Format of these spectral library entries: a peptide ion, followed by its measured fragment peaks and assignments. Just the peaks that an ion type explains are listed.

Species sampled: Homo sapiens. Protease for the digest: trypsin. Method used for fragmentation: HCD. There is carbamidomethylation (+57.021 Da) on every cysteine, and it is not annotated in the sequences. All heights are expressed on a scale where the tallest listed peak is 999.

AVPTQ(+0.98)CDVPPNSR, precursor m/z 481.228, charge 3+
143.118 | 293 [a2]; 171.113 | 152 [b2]; 175.119 | 40 [y1]; 199.107 | 38 [internal PT]; 285.653 | 787 [y5 2+]; 309.155 | 87 [internal PPN]; 405.109 | 56 [internal Q(+0.98)CD]; 456.220 | 49 [y4-NH3]; 473.247 | 600 [y4]; 488.183 | 51 [internal PTQ(+0.98)C];
553.273 | 66 [y5-NH3]; 570.299 | 999 [y5]; 603.208 | 586 [internal PTQ(+0.98)CD]; 636.287 | 50 [y11 2+]; 669.364 | 75 [y6]; 702.274 | 94 [internal PTQ(+0.98)CDV]; 773.315 | 47 [b7]; 784.393 | 60 [y7]
Confidence: 99%

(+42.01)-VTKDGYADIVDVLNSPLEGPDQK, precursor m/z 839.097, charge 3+
136.077 | 71 [immonium Y]; 187.110 | 124 [internal VD-CO]; 202.085 | 79 [internal NS]; 215.105 | 153 [internal VD]; 257.163 | 86 [y2-H2O]; 258.148 | 116 [y2-NH3]; 275.175 | 151 [y2]; 328.191 | 130 [internal DIV]; 340.190 | 74 [internal PLE]; 442.234 | 122 [y8 2+];
446.699 | 146 [b8 2+]; 487.257 | 211 [y4]; 503.242 | 324 [b9 2+]; 544.280 | 640 [y5]; 552.776 | 119 [b10 2+]; 609.295 | 121 [internal PLEGPD]; 610.292 | 321 [b11 2+]; 655.309 | 84 [y6-H2O]; 659.827 | 78 [b12 2+]; 673.322 | 241 [y6];
786.411 | 70 [y7]; 816.907 | 99 [b15 2+]; 883.464 | 778 [y8]; 892.390 | 999 [b8]; 970.495 | 301 [y9]; 1005.476 | 558 [b9]; 1067.521 | 172 [y10-NH3]; 1084.541 | 594 [y10]; 1104.547 | 241 [b10]; 1180.606 | 102 [y11-NH3];
1197.619 | 167 [y11]; 1219.574 | 842 [b11]; 1318.649 | 267 [b12]; 1411.719 | 64 [y13]; 1431.745 | 123 [b13]
Confidence: 99%

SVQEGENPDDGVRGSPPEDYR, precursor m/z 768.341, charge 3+
101.071 | 140 [immonium Q]; 102.055 | 37 [immonium E]; 136.076 | 105 [immonium Y]; 159.113 | 519 [a2]; 175.119 | 470 [y1]; 187.071 | 108 [internal EG]; 187.107 | 142 [b2]; 240.098 | 57 [internal QE-H2O]; 258.109 | 114 [internal QE]; 315.168 | 46 [b3];
321.154 | 66 [y2-NH3]; 338.182 | 999 [y2]; 616.804 | 361 [y11 2+]; 674.315 | 144 [y12 2+]; 776.351 | 87 [y6]; 780.353 | 205 [y14 2+]; 837.373 | 87 [y15 2+]; 920.407 | 86 [y8]; 930.407 | 196 [y17 2+]; 994.925 | 72 [y18 2+];
1050.442 | 36 [y19-NH3 2+]; 1050.948 | 64 [y19-NH3 2+ isotope]
Confidence: 99%